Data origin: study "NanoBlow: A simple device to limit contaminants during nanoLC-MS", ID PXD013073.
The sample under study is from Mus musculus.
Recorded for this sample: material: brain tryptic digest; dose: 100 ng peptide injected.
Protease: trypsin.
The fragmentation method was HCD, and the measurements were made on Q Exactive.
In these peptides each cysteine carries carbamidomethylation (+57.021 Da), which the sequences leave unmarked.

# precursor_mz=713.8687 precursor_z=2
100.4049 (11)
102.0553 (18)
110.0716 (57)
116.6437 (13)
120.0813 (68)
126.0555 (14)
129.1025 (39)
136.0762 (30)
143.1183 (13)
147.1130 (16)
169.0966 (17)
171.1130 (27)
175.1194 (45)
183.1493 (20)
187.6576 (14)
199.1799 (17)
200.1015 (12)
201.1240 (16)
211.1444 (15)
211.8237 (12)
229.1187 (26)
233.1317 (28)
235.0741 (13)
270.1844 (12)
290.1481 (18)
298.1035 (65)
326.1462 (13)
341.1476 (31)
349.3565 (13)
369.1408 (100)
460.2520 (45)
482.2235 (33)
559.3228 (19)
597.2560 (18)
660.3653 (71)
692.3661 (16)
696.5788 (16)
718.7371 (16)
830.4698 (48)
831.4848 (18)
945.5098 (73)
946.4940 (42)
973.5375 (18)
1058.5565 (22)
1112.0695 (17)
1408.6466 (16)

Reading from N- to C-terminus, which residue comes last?
That is arginine (R).

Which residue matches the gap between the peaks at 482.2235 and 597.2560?
Delta = 115.0325; match: aspartate (D) (residue mass 115.0269).

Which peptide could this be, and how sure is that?
(pyro)-QDAALDGITVAVDR
Confidence in the match: 0.99

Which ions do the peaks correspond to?
internal-GI-CO at 143.1183; internal-GI at 171.1130; y(1) at 175.1194; internal-TV at 201.1240; internal-LD at 229.1187; y(2) at 290.1481; b(3) at 298.1035; a(4) at 341.1476; b(4) at 369.1408; y(4) at 460.2520; b(5) at 482.2235; y(5) at 559.3228; b(6) at 597.2560; y(6) at 660.3653; y(8) at 830.4698; y(9) at 945.5098

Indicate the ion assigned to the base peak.
At m/z 369.1408: b(4), corresponding to the first 4 residues (QDAA), charge 1+.

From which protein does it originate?
Synaptosomal-associated protein 47 (Snap47, Q8R570), residues 384 to 397.